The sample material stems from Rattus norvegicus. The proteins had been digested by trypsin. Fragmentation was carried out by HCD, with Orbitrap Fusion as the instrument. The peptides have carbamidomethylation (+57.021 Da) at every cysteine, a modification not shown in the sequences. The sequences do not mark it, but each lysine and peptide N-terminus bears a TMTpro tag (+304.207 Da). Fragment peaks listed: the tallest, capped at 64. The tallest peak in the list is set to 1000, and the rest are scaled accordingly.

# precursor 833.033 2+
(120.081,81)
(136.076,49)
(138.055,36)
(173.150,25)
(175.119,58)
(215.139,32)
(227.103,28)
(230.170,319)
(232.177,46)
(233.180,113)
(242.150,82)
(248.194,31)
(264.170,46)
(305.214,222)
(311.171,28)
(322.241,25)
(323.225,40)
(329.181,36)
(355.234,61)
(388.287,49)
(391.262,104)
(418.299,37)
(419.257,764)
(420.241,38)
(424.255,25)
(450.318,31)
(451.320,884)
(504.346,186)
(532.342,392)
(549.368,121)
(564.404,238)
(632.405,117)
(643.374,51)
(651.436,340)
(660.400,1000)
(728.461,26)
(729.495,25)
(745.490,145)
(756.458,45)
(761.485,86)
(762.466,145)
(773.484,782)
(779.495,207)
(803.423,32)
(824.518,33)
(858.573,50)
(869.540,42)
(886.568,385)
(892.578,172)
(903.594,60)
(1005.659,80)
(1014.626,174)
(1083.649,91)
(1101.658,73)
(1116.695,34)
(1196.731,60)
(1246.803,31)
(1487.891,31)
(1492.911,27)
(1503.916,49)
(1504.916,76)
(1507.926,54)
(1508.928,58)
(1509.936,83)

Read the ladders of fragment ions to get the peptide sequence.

For precursor m/z 833.033 and charge 2+: neutral mass 1664.051 Da.

For the y series, read from the C-terminus and start from water plus a proton (19.018):
y1 451.320: +432.302 = K(+304.21)
y2 564.404: +113.084 = L/I
y3 651.436: +87.032 = S
y4 779.495: +128.059 = Q
y5 892.578: +113.083 = L/I
y6 1005.659: +113.081 = L/I
y8 1246.803: +241.144 = maybe L/I + Q; order not shown
Whole peptide (MH+) minus the last y ion: 418.26 = N with the terminal +304.21

Take a proton (1.007) as the start and read the b series from the N-terminus:
b1 419.257: +418.250 = N with the terminal +304.21
b2 532.342: +113.085 = L/I
b3 660.400: +128.058 = Q
b4 773.484: +113.084 = L/I
b5 886.568: +113.084 = L/I
b6 1014.626: +128.058 = Q
b7 1101.658: +87.032 = S
Whole peptide (MH+, less water) minus the last b ion: 545.39 = maybe K(+304.21) + L/I; order not shown

Spectrum assigned to NLQLIQSIK (calc. 1664.048 Da). The steps do not tell L from I, so the letters chosen there are not shown by the ladders.

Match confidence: very strong, 99%
Fragment assignments: 242.150 internal LQ, 305.214 cleaved tag, 311.171 internal IQS-18, 329.181 internal IQS, 355.234 internal LQL, 391.262 a1, 419.257 b1, 451.320 y1, 504.346 a2, 532.342 b2, 564.404 y2, 632.405 a3, 643.374 b3-17, 651.436 y3, 660.400 b3, 745.490 a4, 756.458 b4-17, 761.485 y4-18, 762.466 y4-17, 773.484 b4, 779.495 y4, 824.518 precursor-17^2, 858.573 a5, 869.540 b5-17, 886.568 b5, 892.578 y5, 1005.659 y6, 1014.626 b6, 1083.649 b7-18, 1101.658 b7, 1116.695 y7-17, 1196.731 b8-18, 1246.803 y8